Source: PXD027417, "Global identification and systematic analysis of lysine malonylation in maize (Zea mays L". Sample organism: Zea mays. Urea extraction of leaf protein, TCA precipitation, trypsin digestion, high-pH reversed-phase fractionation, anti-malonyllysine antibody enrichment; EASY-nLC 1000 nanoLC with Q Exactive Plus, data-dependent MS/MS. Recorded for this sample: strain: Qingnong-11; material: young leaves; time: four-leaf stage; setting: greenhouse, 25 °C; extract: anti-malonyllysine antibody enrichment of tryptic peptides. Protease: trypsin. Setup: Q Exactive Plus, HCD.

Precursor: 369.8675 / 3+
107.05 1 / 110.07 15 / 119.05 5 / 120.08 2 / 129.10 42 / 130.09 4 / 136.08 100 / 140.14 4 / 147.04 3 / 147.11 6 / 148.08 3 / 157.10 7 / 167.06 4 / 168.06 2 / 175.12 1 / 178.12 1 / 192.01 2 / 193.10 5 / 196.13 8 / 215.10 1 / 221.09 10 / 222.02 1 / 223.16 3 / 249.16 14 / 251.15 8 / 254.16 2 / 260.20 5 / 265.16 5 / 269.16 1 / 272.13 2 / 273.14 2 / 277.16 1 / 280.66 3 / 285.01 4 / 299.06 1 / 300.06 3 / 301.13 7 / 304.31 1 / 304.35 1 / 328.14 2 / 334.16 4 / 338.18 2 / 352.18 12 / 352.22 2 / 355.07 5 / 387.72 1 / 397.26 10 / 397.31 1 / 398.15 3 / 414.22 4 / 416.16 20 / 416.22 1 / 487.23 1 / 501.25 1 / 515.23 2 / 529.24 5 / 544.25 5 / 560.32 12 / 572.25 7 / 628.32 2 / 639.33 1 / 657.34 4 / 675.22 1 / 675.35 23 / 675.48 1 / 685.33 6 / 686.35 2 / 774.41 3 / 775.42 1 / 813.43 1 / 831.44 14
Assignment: IYGVDYHLK
Confidence: secure
Competing matches: none
Modified residues: none; Chemical formula: C53H78N12O14; Mass error: +4.2 ppm; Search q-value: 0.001; Residues the ladder does not order: I1-Y2
Fragment assignments:
mz,ion
110.07,H immonium
129.10,y1-H2O
130.09,y1-NH3
136.08,Y immonium
147.11,y1
157.10,internal GV
193.10,internal YG-CO
215.10,internal VD
221.09,internal YG
223.16,internal HL-CO
249.16,a2
251.15,internal HL
260.20,y2
272.13,internal GVD
273.14,internal YH-CO
277.16,b2
280.66,y4^2+
301.13,internal YH
338.18,y5^2+
387.72,y6^2+
397.26,y3
414.22,internal YHL
416.16,internal DYH
416.22,y7^2+
515.23,internal VDYH
529.24,internal DYHL
560.32,y4
657.34,y5-H2O
675.35,y5
813.43,y7-H2O
831.44,y7